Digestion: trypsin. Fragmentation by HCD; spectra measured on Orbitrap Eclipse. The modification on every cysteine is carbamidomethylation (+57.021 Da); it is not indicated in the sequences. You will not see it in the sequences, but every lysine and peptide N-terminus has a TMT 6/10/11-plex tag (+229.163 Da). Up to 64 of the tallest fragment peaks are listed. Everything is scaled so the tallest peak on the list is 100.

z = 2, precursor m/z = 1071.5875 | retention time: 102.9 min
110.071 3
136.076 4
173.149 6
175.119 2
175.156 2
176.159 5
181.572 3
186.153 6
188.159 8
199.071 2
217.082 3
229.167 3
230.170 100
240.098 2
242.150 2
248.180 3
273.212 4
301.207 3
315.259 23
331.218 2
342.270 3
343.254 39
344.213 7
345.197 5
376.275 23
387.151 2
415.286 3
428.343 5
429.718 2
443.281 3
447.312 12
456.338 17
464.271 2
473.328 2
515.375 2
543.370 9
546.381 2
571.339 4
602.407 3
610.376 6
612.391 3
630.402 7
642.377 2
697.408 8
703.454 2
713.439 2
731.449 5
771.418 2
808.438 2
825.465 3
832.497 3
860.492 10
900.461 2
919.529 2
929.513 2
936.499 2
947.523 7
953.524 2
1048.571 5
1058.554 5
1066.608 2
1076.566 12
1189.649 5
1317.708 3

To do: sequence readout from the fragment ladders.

The precursor m/z of 1071.5875 at charge 2+ translates to a neutral mass of 2141.160 Da.

From a start of water plus a proton (19.018), the y ions read from the C-terminal end:
y1 376.275: +357.257 = K(+229.16)
y2 447.312: +71.037 = A
y3 610.376: +163.064 = Y
y4 697.408: +87.032 = S
y5 825.465: +128.057 = Q
y6 953.524: +128.059 = Q
y7 1066.608: +113.084 = L/I
MH+ exceeds the last y ion by 1075.56, corresponding to unidentified residues

Start at 1.007 (a proton) and follow the b series from the N-terminus:
b1 343.254: +342.247 = L/I with the terminal +229.16
b2 456.338: +113.084 = L/I
b3 543.370: +87.032 = S
b4 630.402: +87.032 = S
b5 731.449: +101.047 = T
b6 860.492: +129.043 = E
b7 947.523: +87.031 = S
b8 1076.566: +129.043 = E
b9 1189.649: +113.083 = L/I
b10 1317.708: +128.059 = Q

Match = LISSTESELQQSYAK, mass (calc.) = 2141.162 Da. Caveat: nothing in these steps tells L from I.

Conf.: 0.99
Ions assigned:
intact tag	230.170
b1	343.254
y1	376.275
a1	315.259
b2	456.338
b8	1076.566
y2	447.312
b6	860.492
b3	543.370
y4	697.408
b4	630.402
b7	947.523
y3	610.376
a2	428.343
b5	731.449
a8	1048.571
b9	1189.649
b8-H2O	1058.554
Y immonium	136.076
b10	1317.708
b4-H2O	612.391
y5	825.465
a6	832.497
a4	602.407
int ES	217.082
a5	703.454
y5-NH3	808.438
b5-H2O	713.439
b7-H2O	929.513
y6	953.524
y6-NH3	936.499
int LQ	242.150
y7	1066.608
a3	515.375
y14++	900.461
int ES-H2O	199.071
a7	919.529